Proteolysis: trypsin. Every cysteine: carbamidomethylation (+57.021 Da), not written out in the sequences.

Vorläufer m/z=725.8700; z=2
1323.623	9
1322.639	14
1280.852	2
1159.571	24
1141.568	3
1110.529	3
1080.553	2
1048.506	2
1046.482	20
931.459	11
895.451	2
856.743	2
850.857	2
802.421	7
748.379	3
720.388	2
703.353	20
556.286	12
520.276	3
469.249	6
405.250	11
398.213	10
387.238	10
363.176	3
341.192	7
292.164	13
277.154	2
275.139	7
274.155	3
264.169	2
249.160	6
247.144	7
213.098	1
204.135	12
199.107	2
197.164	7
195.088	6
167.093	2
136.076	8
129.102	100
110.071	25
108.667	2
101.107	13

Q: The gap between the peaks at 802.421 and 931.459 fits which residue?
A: Subtraction gives 129.038, which matches the residue mass of glutamate (E) (129.043).

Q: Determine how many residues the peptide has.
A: Residues: 13.

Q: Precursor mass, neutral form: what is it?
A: Neutral mass: 1449.725 Da; formula: (m/z − 1.00728) × 2.

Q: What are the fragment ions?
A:
- 204.135: y2 +GK
- 341.192: y3 +H
- 398.213: y4 +G
- 469.249: y5 +A
- 556.286: y6 +S
- 703.353: y7 +F
- 802.421: y8 +V
- 931.459: y9 +E
- 1046.482: y10 +D
- 1159.571: y11 +I
- 1322.639: y12 +Y
- 292.164: b2 +KY
- 405.250: b3 +I
- 520.276: b4 +D
- 748.379: b6 +EV
- 895.451: b7 +F
- 1110.529: b10 +SAG
- 129.102: y1-H2O
- 1141.568: y11-H2O
- 274.155: b2-H2O
- 275.139: b2-NH3
- 387.238: b3-H2O
- 101.107: a1
- 264.169: a2
- 720.388: a6
- 167.093: GH-CO internal
- 195.088: GH internal
- 247.144: VF internal
- 249.160: YI-CO internal
- 277.154: YI internal
- 110.071: H immonium
- 136.076: Y immonium

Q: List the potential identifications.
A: KYIDEVFSAGHGK - 99%

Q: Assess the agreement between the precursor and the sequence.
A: The theoretical value, m/z 725.8699, yields a relative error of +0.2 ppm.

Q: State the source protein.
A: NADPH quinone reductase MdaB (AA973_03455, A0A1A9H8E0, Helicobacter pylori), residues 80 to 92 (other genes whose proteins hold it: 7).

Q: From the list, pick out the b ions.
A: b2, b3, b4, b6, b7 and b10.